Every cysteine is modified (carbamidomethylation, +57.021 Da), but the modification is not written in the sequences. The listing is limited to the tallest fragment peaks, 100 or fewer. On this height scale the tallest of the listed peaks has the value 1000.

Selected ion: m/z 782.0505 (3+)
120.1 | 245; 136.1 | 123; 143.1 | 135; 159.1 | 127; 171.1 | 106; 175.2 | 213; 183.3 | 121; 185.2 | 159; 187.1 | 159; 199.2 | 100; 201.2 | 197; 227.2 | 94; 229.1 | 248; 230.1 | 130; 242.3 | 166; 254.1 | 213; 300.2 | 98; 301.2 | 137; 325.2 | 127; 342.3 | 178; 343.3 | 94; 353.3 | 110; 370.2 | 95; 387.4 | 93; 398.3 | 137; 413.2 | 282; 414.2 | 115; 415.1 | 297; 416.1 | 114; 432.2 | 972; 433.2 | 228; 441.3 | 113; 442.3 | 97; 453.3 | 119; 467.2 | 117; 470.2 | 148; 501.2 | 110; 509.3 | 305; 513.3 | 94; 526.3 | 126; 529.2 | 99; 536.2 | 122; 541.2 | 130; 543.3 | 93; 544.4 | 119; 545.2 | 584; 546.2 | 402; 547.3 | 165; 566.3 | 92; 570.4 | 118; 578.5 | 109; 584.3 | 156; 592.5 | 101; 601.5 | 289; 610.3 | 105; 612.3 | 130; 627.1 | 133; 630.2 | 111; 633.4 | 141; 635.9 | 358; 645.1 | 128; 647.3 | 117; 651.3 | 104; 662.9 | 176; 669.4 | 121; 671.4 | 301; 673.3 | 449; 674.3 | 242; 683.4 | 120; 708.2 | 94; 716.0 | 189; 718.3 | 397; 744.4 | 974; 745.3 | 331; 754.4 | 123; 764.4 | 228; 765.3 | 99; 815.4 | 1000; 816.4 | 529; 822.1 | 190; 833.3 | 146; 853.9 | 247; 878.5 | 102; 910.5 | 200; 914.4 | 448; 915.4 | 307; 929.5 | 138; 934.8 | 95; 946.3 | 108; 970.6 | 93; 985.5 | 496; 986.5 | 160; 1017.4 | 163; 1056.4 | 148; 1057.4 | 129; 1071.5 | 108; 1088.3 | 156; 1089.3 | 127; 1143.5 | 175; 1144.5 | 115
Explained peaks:
ion	m/z
y1	175.2
b2	187.1
b3	301.2
b4	415.1
b4 iso1	416.1
y3	432.2
y3 iso1	433.2
b10++	509.3
b5-NH3	529.2
y4	545.2
b12++	601.5
b6-NH3	630.2
b13-H2O++	635.9
b13++	645.1
b14-H2O++	671.4
y5	673.3
y5 iso1	674.3
b15++	716.0
y6	744.4
y6 iso1	745.3
y7	815.4
y7 iso1	816.4
b8	833.3
y8	914.4
y8 iso1	915.4
b9	946.3
y9	985.5
y9 iso1	986.5
b10	1017.4
y11	1143.5
y11 iso1	1144.5
Likeliest peptide: DANNMTDALAALSAAVAAQLPCR
Reliability: 99%
Competing matches: none close
Modified residues: only the fixed ones
Mass error: -0.6 ppm
Share of listed intensity explained: 51%
Backbone bonds with an ion: 16 of 22
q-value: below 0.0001
Measured neutral mass: 2343.130 Da

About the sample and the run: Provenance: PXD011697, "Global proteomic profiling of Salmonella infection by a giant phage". The biological material was derived from Salmonella phage SPN3US. Sample conditions: material: cells; medium: M9CA medium with glucose. Digestion enzyme: trypsin. MS/MS acquired on Orbitrap Fusion Lumos. Fragment tolerance: 0.5 m/z.